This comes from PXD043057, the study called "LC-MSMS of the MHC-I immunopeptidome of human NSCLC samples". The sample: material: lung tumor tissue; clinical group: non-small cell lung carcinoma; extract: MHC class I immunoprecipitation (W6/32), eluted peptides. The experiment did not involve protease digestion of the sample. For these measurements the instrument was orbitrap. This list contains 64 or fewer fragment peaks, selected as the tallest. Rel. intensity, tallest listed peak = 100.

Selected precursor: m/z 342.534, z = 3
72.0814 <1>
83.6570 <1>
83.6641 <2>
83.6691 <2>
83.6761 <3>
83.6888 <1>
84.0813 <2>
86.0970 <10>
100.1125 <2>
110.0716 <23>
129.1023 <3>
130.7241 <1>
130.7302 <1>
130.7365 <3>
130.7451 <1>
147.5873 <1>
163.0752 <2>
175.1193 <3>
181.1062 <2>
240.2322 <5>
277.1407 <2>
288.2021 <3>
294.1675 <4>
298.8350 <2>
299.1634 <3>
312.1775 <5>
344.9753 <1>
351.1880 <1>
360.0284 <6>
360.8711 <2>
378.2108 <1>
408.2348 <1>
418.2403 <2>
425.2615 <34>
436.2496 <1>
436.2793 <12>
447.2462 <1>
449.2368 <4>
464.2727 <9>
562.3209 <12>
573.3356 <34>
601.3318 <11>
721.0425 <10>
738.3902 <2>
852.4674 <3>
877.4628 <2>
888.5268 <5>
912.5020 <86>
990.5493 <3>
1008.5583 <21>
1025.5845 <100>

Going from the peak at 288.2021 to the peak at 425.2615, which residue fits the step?
The peaks are 137.0594 apart, matching histidine (H) with residue mass 137.0589.

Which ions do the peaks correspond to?
1025.5845 -> parent+, 573.3356 -> a5+, 425.2615 -> y3+, 110.0716 -> imm(H), 436.2793 -> a4+, 562.3209 -> y4+, 601.3318 -> b5+, 86.0970 -> imm(L/I), 464.2727 -> b4+, 888.5268 -> y7+, 294.1675 -> b2+, 288.2021 -> y2+, 738.3902 -> b6+, 877.4628 -> b7-NH3+, 277.1407 -> b2-NH3+, 351.1880 -> b3+, 147.5873 -> b2++, 447.2462 -> b4-NH3+, 408.2348 -> y3-NH3+, 436.2496 -> y7-NH3++

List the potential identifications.
HRGLHHRL
Match probability: 0.99
Also possible: none in contention

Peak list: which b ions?
b2, b3, b4, b5 and b6.